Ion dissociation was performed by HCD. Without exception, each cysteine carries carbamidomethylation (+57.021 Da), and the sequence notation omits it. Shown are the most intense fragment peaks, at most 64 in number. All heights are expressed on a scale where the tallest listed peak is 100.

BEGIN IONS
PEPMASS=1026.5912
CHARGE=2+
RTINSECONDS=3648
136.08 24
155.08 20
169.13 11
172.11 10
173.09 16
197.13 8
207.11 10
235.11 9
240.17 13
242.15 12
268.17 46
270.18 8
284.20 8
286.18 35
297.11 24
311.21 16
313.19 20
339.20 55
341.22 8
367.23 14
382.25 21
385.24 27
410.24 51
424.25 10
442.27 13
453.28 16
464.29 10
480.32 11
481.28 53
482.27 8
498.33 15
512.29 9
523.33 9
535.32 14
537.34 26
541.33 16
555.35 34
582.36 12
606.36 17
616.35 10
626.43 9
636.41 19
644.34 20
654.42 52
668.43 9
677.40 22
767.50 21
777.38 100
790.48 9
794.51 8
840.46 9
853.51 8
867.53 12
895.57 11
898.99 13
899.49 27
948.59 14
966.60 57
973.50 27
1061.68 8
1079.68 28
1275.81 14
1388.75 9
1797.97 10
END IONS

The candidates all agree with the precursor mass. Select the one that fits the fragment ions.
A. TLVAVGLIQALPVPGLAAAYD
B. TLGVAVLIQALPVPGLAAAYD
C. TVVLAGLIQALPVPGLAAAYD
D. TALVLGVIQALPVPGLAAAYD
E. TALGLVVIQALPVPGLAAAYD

Select D (TALVLGVIQALPVPGLAAAYD).

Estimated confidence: near certain
Fragment annotation: 297.11 = y2, 777.38 = y8, 973.50 = y10, 173.09 = b2, 286.18 = b3, 385.24 = b4, 498.33 = b5, 555.35 = b6, 654.42 = b7, 767.50 = b8, 895.57 = b9, 966.60 = b10, 1079.68 = b11, 1275.81 = b13, 155.08 = b2-H2O, 268.17 = b3-H2O, 367.23 = b4-H2O, 480.32 = b5-H2O, 537.34 = b6-H2O, 636.41 = b7-H2O, 948.59 = b10-H2O, 1061.68 = b11-H2O, 169.13 = int. PV-CO, 197.13 = int. PV, 207.11 = int. AY-CO, 235.11 = int. AY, 242.15 = int. IQ, 270.18 = int. VLG, 284.20 = int. ALV, 313.19 = int. IQA, 339.20 = int. PGLA, 341.22 = int. VIQ, 410.24 = int. QALP, 464.29 = int. PVPGL, 481.28 = int. PGLAAA, 535.32 = int. PVPGLA, 136.08 = Imm-Y